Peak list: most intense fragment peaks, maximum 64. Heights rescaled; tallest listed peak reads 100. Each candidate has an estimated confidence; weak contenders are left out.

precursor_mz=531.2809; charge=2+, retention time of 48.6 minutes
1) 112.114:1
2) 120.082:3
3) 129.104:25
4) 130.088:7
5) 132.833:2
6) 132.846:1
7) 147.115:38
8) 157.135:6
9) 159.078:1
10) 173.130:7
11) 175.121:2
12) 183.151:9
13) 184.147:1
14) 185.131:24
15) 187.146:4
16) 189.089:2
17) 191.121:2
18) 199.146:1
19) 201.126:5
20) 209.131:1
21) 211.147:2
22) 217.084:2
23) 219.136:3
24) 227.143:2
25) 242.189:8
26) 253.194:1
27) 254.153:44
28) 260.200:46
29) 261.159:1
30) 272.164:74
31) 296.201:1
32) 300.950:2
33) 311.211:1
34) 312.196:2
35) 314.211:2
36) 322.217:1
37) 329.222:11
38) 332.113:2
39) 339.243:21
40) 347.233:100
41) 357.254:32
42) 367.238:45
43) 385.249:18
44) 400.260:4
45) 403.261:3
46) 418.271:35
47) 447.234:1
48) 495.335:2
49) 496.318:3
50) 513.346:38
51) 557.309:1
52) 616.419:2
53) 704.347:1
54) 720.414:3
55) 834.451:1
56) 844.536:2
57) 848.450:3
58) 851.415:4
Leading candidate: PIFDAAWNK
Confidence in the match: low, 60%
Close rivals: another sequence or form, low, 40%
Precursor neutral mass: 1060.547 Da
Peaks accounted for: {"F immonium": 120.082, "y1-H2O": 129.104, "y1-NH3": 130.088, "y1": 147.115, "a2": 183.151, "b2": 211.147, "y2": 261.159, "y6": 704.347, "y7": 851.415}

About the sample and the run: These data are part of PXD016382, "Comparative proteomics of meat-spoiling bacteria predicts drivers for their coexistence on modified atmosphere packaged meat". Conditions of this sample: material: bacterial cells; medium: meat simulation medium; time: exponential growth phase. Enzymatic digestion was performed using trypsin. Acquired on Q Exactive HF-X with HCD.